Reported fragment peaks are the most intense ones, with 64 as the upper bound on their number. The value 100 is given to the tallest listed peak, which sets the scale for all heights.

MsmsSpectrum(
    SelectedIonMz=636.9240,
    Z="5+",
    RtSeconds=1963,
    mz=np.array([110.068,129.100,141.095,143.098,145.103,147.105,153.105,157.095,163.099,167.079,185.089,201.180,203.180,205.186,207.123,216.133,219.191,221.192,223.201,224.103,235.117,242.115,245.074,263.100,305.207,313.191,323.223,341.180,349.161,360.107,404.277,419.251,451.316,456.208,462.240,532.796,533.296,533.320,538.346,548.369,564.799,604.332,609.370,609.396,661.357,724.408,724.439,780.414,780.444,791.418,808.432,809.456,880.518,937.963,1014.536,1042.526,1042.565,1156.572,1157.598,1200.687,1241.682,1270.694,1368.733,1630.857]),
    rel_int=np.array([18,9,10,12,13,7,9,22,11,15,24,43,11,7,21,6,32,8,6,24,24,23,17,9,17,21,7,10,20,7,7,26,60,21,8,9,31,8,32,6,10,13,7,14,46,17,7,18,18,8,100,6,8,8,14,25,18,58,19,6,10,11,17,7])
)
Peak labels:
  451.316 y1+
  538.346 y2+
  609.396 y3+
  724.408 y4+
  880.518 y6+
  532.796 y8++
  419.251 b1+
  533.296 b2+
  604.332 b3+
  661.357 b4+
  808.432 b5+
  1042.526 b7+
  1156.572 b8+
  1368.733 b10+
  1630.857 b12+
  937.963 b14++
  1014.536 a7+
  129.100 int(GV-CO)
  157.095 int(GV)
  207.123 int(PH-CO)
  235.117 int(PH)
  245.074 int(DE)
  263.100 int(FD)
  341.180 int(PSGV)
  349.161 int(PHN)
  456.208 int(PSGVD)
Best hit: (itraq8)-NNAGFPHNIVFDEDEIPSGVDASK(itraq8)
Estimated probability: 0.99
Lower-ranked matches: none found
Mods: an iTRAQ 8-plex tag on the N-terminus and an iTRAQ 8-plex tag on K24
Chemical formula: C126[13C]14H214N36[15N]2O46
Precursor error: -4.7 ppm
Share of listed intensity explained: 56%
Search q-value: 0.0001
Measured neutral mass: 3179.584 Da

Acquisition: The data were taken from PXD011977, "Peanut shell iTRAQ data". This one is from Arachis hypogaea. The sample: run type: fraction series; material: shell; extract: high-pH reversed-phase peptide fraction; itraq channels: mixed treatment conditions. Peptides were generated by digestion with trypsin. Instrument for these spectra: TripleTOF 5600.